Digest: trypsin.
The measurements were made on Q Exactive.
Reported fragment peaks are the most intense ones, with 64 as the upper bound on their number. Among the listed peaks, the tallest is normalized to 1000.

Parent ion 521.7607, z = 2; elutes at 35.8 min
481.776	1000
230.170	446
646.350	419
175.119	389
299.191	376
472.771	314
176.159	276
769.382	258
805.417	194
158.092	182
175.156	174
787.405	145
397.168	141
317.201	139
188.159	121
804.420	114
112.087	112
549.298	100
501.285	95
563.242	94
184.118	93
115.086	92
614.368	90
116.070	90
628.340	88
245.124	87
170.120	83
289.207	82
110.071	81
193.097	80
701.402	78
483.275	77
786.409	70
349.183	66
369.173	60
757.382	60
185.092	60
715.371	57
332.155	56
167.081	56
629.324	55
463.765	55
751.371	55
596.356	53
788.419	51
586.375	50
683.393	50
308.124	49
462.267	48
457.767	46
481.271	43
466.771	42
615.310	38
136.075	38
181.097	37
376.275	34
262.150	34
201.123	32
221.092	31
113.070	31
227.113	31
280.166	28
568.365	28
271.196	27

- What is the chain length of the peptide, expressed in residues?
  The peptide has 7 residues.

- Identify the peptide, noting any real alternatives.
  (+229.16)-S(+79.97)PSLSSR
Conf.: 99%
Other contenders: none

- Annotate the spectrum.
  175.119 is y1, 262.150 is y2, 349.183 is y3, 462.267 is y4, 549.298 is y5, 646.350 is y6, 397.168 is b1, 158.092 is y1-NH3, 245.124 is y2-NH3, 332.155 is y3-NH3, 628.340 is y6-H2O, 629.324 is y6-NH3, 483.275 is b3-H3PO4, 563.242 is b3-H2O, 596.356 is b4-H3PO4, 683.393 is b5-H3PO4, 369.173 is a1, 472.771 is p-H3PO4++, 112.087 is Imm-R-NH3, 230.170 is intact tag

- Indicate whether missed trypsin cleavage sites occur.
  Zero.

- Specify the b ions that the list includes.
  b1.